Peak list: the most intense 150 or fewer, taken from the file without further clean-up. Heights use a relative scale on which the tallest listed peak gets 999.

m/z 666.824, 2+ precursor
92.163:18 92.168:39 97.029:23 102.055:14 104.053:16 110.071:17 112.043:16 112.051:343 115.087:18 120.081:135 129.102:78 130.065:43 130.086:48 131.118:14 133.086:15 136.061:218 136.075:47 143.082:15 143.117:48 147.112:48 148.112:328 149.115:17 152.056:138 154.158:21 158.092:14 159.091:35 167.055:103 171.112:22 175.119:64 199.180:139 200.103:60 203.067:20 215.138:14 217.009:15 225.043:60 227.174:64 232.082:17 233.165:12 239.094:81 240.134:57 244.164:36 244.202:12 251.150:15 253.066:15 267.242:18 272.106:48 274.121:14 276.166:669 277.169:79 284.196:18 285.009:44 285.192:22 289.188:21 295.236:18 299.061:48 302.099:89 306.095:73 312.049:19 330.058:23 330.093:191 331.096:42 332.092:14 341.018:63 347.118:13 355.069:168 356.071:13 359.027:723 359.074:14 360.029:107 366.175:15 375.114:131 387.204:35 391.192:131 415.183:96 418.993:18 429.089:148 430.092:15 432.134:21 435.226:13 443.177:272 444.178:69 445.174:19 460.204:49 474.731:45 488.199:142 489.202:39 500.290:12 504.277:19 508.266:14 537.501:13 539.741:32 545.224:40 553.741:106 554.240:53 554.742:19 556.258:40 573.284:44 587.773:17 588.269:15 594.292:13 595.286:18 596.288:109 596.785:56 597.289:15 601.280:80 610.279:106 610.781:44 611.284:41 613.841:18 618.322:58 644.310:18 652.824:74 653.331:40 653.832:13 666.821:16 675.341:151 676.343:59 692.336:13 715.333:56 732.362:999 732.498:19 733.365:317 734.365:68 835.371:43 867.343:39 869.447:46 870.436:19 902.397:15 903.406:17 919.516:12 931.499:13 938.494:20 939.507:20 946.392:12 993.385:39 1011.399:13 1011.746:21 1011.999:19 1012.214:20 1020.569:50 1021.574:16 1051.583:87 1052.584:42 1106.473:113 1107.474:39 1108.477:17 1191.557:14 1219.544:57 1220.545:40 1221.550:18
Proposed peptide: AVDDLSMTVPER, tentative, 40%; or other, tentative, 60%
Measured neutral mass: 1331.633 Da
Fragment annotation:
* 175.119 = y1 +R
* 500.290 = y4 +VPE
* 732.362 = y6 +MT
* 171.112 = b2 +AV
* 601.280 = b6
* 158.092 = y1-NH3
* 715.333 = y6-NH3
* 143.117 = a2
* 573.284 = a6
* 102.055 = imm. E
* 104.053 = imm. M
* 733.365 = y6+i
* 734.365 = y6+2i

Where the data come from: This sample is of Caulobacter vibrioides NA1000 origin. Sample details: strain: NA1000; material: cells; genotype: wild type; time: exponential phase; medium: PYE; extract: SCX fraction, IMAC phosphopeptide enrichment. The digestion used trypsin. Which instrument and fragmentation? Q Exactive and HCD.